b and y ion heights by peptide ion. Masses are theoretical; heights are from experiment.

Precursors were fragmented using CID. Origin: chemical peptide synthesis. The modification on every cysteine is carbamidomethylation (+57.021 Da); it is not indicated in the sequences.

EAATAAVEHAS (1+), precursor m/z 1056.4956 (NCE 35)
951.453;1.000 "b10"
927.453;0.034 "y10"
880.416;0.502 "b9"
856.416;0.059 "y9"
785.379;0.047 "y8"
743.357;0.074 "b8"
684.331;0.037 "y7"
614.314;0.044 "b7"
613.294;0.047 "y6"
542.257;0.050 "y5"
515.246;0.020 "b6"
444.209;0.010 "b5"
443.188;0.067 "y4"
373.172;0.003 "b4"
314.146;0.026 "y3"

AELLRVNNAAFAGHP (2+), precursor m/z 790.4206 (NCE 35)
1464.771;0.017 "b14"
1379.754;0.001 "y13"
1327.712;0.467 "b13"
1270.690;0.201 "b12"
1266.670;0.001 "y12"
1199.653;0.125 "b11"
1153.586;0.004 "y11"
1052.585;0.130 "b10"
997.485;0.013 "y10"
981.548;0.048 "b9"
910.510;0.030 "b8"
898.417;0.012 "y9"
796.468;0.012 "b7"
784.374;0.001 "y8"
732.889;1.000 "b14(2+)"
690.381;0.098 "y13(2+)"
682.425;0.072 "b6"
670.331;0.013 "y7"
664.359;0.019 "b13(2+)"
635.849;0.019 "b12(2+)"
633.839;0.008 "y12(2+)"
600.330;0.026 "b11(2+)"
599.294;0.015 "y6"
583.356;0.023 "b5"
577.297;0.006 "y11(2+)"
528.257;0.022 "y5"
526.796;0.021 "b10(2+)"
499.246;0.002 "y10(2+)"
491.277;0.009 "b9(2+)"
427.255;0.002 "b4"
381.188;0.016 "y4"
314.171;0.004 "b3"
310.151;0.013 "y3"
253.130;0.009 "y2"

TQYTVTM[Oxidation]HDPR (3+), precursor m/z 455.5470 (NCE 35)
772.341;0.002 "y6"
694.341;0.002 "b6"
671.293;0.002 "y5"
595.761;0.001 "b10(2+)"
593.293;0.006 "b5"
568.264;1.000 "y9(2+)"
547.235;0.979 "b9(2+)"
524.258;0.009 "y4"
494.225;0.008 "b4"
489.721;0.005 "b8(2+)"
486.732;0.049 "y8(2+)"
436.208;0.026 "y7(2+)"
393.177;0.040 "b3"
387.199;0.017 "y3"
386.674;0.017 "y6(2+)"
336.150;0.002 "y5(2+)"
272.172;0.777 "y2"
262.632;0.002 "y4(2+)"
230.114;0.217 "b2"
194.103;0.003 "y3(2+)"
175.119;0.021 "y1"

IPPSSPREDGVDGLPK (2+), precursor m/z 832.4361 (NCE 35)
1550.781;0.004 "y15"
1517.759;0.007 "b15"
1453.728;0.291 "y14"
1420.707;0.657 "b14"
1356.675;0.043 "y13"
1307.623;0.093 "b13"
1269.643;0.024 "y12"
1250.601;0.481 "b12"
1182.611;0.067 "y11"
1135.574;0.042 "b11"
1085.559;0.008 "y10"
1036.506;0.006 "b10"
979.484;0.304 "b9"
929.457;0.016 "y9"
864.457;0.038 "b8"
800.415;0.290 "y8"
775.894;1.000 "y15(2+)"
759.383;0.056 "b15(2+)"
735.415;0.015 "b7"
727.368;0.224 "y14(2+)"
710.857;0.138 "b14(2+)"
685.388;0.249 "y7"
678.841;0.024 "y13(2+)"
654.315;0.146 "b13(2+)"
635.325;0.018 "y12(2+)"
628.366;0.012 "y6"
625.804;0.015 "b12(2+)"
591.809;0.017 "y11(2+)"
579.314;0.004 "b6"
568.291;0.012 "b11(2+)"
543.283;0.005 "y10(2+)"
529.298;0.028 "y5"
518.757;0.009 "b10(2+)"
490.246;0.007 "b9(2+)"
482.261;0.010 "b5"
465.232;0.004 "y9(2+)"
414.271;0.242 "y4"
395.229;0.006 "b4"
357.250;0.012 "y3"
308.197;0.002 "b3"
244.166;0.090 "y2"

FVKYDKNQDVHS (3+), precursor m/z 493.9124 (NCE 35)
1237.621;0.003 "b10"
1138.553;0.003 "b9"
1105.491;0.022 "y9"
1023.526;0.002 "b8"
942.428;0.018 "y8"
895.467;0.006 "b7"
827.401;0.034 "y7"
781.424;0.175 "b6"
699.306;0.115 "y6"
687.844;0.273 "b11(2+)"
666.831;0.200 "y11(2+)"
653.329;0.122 "b5"
619.314;0.184 "b10(2+)"
617.297;1.000 "y10(2+)"
585.263;0.175 "y5"
569.780;0.689 "b9(2+)"
553.249;0.314 "y9(2+)"
538.302;0.070 "b4"
512.267;0.035 "b8(2+)"
471.717;0.077 "y8(2+)"
457.204;0.149 "y4"
448.237;0.142 "b7(2+)"
414.204;0.098 "y7(2+)"
391.216;0.100 "b6(2+)"
375.239;0.035 "b3"
350.156;0.064 "y6(2+)"
342.177;0.352 "y3"
327.168;0.026 "b5(2+)"
293.135;0.010 "y5(2+)"
247.144;0.199 "b2"
243.109;0.110 "y2"
229.106;0.004 "y4(2+)"
188.123;0.175 "b3(2+)"

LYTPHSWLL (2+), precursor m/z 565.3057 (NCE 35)
1016.520;0.054 "y8"
998.509;0.288 "b8"
885.425;0.158 "b7"
853.457;1.000 "y7"
752.409;0.347 "y6"
699.346;0.025 "b6"
655.356;0.083 "y5"
612.314;0.070 "b5"
518.297;0.034 "y4"
508.764;0.079 "y8(2+)"
499.758;0.674 "b8(2+)"
475.255;0.032 "b4"
443.216;0.017 "b7(2+)"
431.265;0.027 "y3"
427.232;0.041 "y7(2+)"
378.202;0.162 "b3"
328.182;0.003 "y5(2+)"
277.155;0.308 "b2"
245.186;0.085 "y2"

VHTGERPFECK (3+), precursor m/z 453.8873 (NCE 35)
1123.520;0.001 "y9"
1053.511;0.001 "b9"
1022.472;0.001 "y8"
965.451;0.001 "y7"
924.469;0.001 "b8"
836.408;0.002 "y6"
777.400;0.001 "b7"
680.347;0.031 "b6"
680.307;0.031 "y5"
630.793;0.039 "y10(2+)"
607.275;0.062 "b10(2+)"
583.254;0.003 "y4"
562.264;1.000 "y9(2+)"
527.259;0.085 "b9(2+)"
524.246;0.004 "b5"
511.740;0.127 "y8(2+)"
483.229;0.008 "y7(2+)"
462.738;0.002 "b8(2+)"
418.708;0.024 "y6(2+)"
395.204;0.003 "b4"
389.204;0.001 "b7(2+)"
340.677;0.015 "b6(2+)"
340.657;0.015 "y5(2+)"
338.182;0.024 "b3"
307.143;0.142 "y2"
292.131;0.001 "y4(2+)"
262.627;0.001 "b5(2+)"
237.135;0.246 "b2"
218.597;0.001 "y3(2+)"
198.106;0.001 "b4(2+)"
169.595;0.001 "b3(2+)"
154.075;0.001 "y2(2+)"
147.113;0.007 "y1"

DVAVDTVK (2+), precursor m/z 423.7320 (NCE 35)
731.430;0.001 "y7"
700.351;0.003 "b7"
632.361;1.000 "y6"
601.283;0.002 "b6"
561.324;0.124 "y5"
500.235;0.002 "b5"
462.256;0.061 "y4"
385.208;0.042 "b4"
366.219;0.005 "y7(2+)"
347.229;0.005 "y3"
316.684;0.008 "y6(2+)"
286.140;0.072 "b3"
281.166;0.001 "y5(2+)"
246.181;0.001 "y2"
215.103;0.350 "b2"
147.113;0.003 "y1"

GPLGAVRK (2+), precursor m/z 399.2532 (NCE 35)
740.478;0.008 "y7"
651.394;0.166 "b7"
643.425;0.281 "y6"
530.341;1.000 "y5"
495.293;0.075 "b6"
473.319;0.796 "y4"
402.282;0.075 "y3"
370.742;0.319 "y7(2+)"
326.200;0.221 "b7(2+)"
325.187;0.132 "b4"
322.216;0.354 "y6(2+)"
303.214;0.109 "y2"
265.674;0.033 "y5(2+)"
237.163;0.042 "y4(2+)"
155.081;0.242 "b2"
147.113;0.083 "y1"